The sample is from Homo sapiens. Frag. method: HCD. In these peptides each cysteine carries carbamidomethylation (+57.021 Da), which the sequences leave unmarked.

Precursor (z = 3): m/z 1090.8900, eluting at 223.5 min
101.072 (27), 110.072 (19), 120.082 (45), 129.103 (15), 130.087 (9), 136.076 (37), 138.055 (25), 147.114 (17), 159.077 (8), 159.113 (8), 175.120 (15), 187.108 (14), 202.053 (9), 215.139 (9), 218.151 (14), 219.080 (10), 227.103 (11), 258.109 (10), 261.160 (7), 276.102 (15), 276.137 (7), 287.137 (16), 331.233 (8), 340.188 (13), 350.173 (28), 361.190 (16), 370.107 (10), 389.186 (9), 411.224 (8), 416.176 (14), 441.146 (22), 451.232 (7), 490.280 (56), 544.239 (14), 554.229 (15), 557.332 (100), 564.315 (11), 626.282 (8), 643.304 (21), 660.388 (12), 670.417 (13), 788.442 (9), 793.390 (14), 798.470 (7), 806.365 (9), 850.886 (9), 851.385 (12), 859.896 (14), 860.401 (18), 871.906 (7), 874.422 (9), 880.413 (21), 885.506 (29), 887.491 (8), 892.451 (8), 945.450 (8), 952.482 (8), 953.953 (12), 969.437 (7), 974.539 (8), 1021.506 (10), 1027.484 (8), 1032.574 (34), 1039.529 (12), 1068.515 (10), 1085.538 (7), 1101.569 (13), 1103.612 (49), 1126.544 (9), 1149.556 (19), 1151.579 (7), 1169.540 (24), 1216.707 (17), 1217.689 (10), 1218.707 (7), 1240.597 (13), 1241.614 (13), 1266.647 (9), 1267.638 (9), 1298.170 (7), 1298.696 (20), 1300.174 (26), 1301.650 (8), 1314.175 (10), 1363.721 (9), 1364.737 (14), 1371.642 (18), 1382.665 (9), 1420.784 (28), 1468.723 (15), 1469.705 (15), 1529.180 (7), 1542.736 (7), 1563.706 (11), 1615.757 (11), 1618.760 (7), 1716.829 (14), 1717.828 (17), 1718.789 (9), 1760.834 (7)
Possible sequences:
#1 TGQEQVYYVGHSQGTTIGFIAFSQIPELAK isolated at M+1 90%
Molecular formula: C149H225N37O46; Monoisotopic mass: 3268.6404 Da; Protein: Lysosomal acid lipase/cholesteryl ester hydrolase (LIPA, P38571); Residues: 163-192; Precursor neutral mass: 3269.648 Da (M+1 peak); Stretches of unproven order: T1-G2, G10-I17, P26-E27
Peak assignments: y_1 147.11; y_2 218.15; y_3 331.23; y_5 557.33; y_6 670.42; y_7 798.47; y_8 885.51; y_9 1032.57; y_10 1103.61; y_11 1216.71; y_13 1420.78; y_21++ 1101.57; y_24++ 1314.18; y_25++ 1363.72; b_2 159.08; b_3 287.14; b_4 416.18; b_5 544.24; b_6 643.30; b_7 806.37; b_8 969.44; b_9 1068.52; b_18++ 953.95; b_19++ 1027.48; y_1-H2O 129.10; y_1-NH3 130.09; b_6-NH3 626.28; b_16-H2O 1718.79; b_16-H2O++ 859.90; b_16-NH3++ 860.40; b_18-NH3++ 945.45; int. TI 215.14; int. PE 227.10; int. QE 258.11; int. FI 261.16; int. IPE 340.19; int. PELA 411.22; immonium Q 101.07; immonium H 110.07; immonium F 120.08; immonium Y 136.08